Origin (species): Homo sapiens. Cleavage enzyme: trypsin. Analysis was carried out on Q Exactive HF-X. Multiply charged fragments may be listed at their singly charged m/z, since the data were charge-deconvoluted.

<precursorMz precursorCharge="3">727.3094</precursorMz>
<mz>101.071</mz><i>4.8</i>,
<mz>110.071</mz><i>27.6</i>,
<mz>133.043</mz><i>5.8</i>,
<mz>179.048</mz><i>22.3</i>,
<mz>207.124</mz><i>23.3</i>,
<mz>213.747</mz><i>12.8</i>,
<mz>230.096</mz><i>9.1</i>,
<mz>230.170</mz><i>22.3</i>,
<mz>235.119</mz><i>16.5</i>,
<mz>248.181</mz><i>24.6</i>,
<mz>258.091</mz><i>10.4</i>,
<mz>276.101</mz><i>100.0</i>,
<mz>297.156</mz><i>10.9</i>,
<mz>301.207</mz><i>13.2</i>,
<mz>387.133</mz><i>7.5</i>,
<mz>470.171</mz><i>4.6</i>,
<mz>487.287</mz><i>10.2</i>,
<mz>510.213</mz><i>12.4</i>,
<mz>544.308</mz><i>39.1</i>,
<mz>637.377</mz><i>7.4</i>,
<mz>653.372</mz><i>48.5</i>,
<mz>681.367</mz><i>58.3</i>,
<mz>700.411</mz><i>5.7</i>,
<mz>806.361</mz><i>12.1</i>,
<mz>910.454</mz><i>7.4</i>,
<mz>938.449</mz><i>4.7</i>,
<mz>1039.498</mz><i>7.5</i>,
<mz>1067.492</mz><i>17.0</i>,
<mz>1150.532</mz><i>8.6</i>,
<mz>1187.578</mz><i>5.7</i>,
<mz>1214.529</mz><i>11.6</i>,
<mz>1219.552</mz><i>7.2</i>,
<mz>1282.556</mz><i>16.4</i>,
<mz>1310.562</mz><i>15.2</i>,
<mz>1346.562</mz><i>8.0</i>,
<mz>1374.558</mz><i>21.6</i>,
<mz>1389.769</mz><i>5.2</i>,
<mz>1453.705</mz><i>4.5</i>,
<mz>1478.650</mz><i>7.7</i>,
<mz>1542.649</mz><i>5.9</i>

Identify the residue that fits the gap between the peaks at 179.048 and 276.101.
For a gap of 97.053, the match is proline (P), with residue mass 97.053.

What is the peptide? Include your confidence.
(tmt)-AWGHPC(cam)EM(ox)C(cam)PAQPHPC(cam), 99%

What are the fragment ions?
imm(Q): 101.071
imm(H): 110.071
imm(C(cam)): 133.043
y1: 179.048
int HP-CO: 207.124
tag ion: 230.170
int HP: 235.119
y2-H2O: 258.091
y2: 276.101
int PAQ: 297.156
b1: 301.207
int PC(cam)E: 387.133
b2: 487.287
y4: 510.213
b3: 544.308
a4: 653.372
b4: 681.367
y7: 806.361
a6: 910.454
b6: 938.449
a7: 1039.498
b7: 1067.492
b8-CH4SO: 1150.532
b8: 1214.529
b9-CH4SO: 1310.562
a9: 1346.562
b9: 1374.558
b11-CH4SO: 1478.650
b11: 1542.649

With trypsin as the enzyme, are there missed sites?
Missed cleavages: none.

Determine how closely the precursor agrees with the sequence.
Since the calculated m/z is 727.3092, the error works out to +0.2 ppm.